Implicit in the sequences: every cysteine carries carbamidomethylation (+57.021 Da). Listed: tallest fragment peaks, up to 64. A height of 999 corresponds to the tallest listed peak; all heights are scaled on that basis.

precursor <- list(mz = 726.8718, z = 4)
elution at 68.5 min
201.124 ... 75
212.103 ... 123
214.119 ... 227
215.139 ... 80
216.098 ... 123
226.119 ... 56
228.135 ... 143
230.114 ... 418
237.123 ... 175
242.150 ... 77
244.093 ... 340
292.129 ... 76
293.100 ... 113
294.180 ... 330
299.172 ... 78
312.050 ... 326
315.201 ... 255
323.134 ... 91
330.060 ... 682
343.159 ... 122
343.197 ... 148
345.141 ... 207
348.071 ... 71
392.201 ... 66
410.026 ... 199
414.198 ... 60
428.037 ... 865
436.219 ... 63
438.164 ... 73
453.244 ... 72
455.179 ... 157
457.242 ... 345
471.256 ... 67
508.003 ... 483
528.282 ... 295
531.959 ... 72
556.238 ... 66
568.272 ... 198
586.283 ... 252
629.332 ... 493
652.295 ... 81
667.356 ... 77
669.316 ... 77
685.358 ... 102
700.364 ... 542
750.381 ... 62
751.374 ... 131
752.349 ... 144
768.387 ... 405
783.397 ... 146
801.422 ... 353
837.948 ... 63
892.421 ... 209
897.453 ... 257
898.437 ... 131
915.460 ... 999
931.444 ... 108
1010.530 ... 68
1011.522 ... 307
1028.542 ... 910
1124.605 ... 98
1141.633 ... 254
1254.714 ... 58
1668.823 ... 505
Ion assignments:
internal-VT 201.124
b3-H2O 212.103
internal-TL 215.139
internal-NT 216.098
internal-LN 228.135
b3 230.114
internal-IQ 242.150
internal-QD 244.093
internal-YQ 292.129
y2 294.180
internal-GIQ 299.172
a4 315.201
internal-QDV 343.159
b4 343.197
internal-QTD 345.141
y7-H2O²⁺ 392.201
internal-GIQD 414.198
b5-H2O 453.244
y3 457.242
b5 471.256
y4 528.282
b6-H2O 568.272
b6 586.283
y5 629.332
b7 685.358
y6 700.364
b8-H2O 768.387
y7-H2O 783.397
y7 801.422
y8-H2O 897.453
y8-NH3 898.437
y8 915.460
b9-H2O 931.444
y9-H2O 1010.530
y9-NH3 1011.522
y9 1028.542
y10-NH3 1124.605
y10 1141.633
y11 1254.714
Match: TAGIQDVTYQTDQQTLILNTATAYFK - very high
Modified residues: none
Bonds covered: 15 of 25
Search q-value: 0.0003

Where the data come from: Proteins were digested with trypsin.